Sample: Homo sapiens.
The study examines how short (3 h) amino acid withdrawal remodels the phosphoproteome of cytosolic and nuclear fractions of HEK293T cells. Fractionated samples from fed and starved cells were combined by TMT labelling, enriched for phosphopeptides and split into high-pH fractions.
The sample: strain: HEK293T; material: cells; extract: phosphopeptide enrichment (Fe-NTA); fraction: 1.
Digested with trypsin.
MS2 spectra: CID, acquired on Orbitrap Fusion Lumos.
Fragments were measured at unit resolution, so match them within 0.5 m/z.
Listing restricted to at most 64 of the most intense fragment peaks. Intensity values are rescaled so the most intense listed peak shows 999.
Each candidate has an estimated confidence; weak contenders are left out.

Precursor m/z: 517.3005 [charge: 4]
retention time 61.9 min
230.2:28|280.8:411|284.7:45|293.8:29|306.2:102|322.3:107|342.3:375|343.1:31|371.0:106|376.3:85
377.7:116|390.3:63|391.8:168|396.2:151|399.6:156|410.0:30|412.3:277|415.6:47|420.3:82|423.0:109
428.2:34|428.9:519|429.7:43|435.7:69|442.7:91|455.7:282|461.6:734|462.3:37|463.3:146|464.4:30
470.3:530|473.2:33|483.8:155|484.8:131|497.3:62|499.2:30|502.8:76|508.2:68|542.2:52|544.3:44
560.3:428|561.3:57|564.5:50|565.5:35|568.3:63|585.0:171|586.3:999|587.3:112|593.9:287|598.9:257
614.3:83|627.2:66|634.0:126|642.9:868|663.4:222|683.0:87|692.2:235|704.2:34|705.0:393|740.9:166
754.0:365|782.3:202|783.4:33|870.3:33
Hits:
1. (+229.16)-VVSAPVGK(+229.16)ET(+79.97)PSK(+229.16) | near certain
Formula: C81[13C]12H160N18[15N]3O28P
Calculated mass: 2065.1793 Da
Mass error: -3.1 ppm
Explained intensity: 63%
Bonds covered: 10 of 12
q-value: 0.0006
Protein match: Origin recognition complex subunit 2 (ORC2, Q13416)
Taxon: Homo sapiens
Observed mass: 2065.173 Da
Labelled peaks: y3²⁺ = 280.8 | y4-H3PO4²⁺ = 322.3 | b5²⁺ = 342.3 | y1 = 376.3 | b6²⁺ = 391.8 | b7²⁺ = 420.3 | b2 = 428.2 | y7³⁺ = 428.9 | y5²⁺ = 435.7 | y2 = 463.3 | y2 13C = 464.4 | b3-H2O = 497.3 | y3-H2O = 542.2 | y3 = 560.3 | y3 13C = 561.3 | b4-H2O = 568.3 | b4 = 586.3 | b4 13C = 587.3 | y7-H3PO4²⁺ = 593.9 | b8²⁺ = 598.9 | y6²⁺ = 614.3 | y7²⁺ = 642.9 | b9²⁺ = 663.4 | y8²⁺ or y9-H3PO4²⁺ = 692.2 | b10-H3PO4²⁺ = 705.0 | y9²⁺ = 740.9 | b10²⁺ = 754.0 | b6 = 782.3 | b6 13C = 783.4 | y5 = 870.3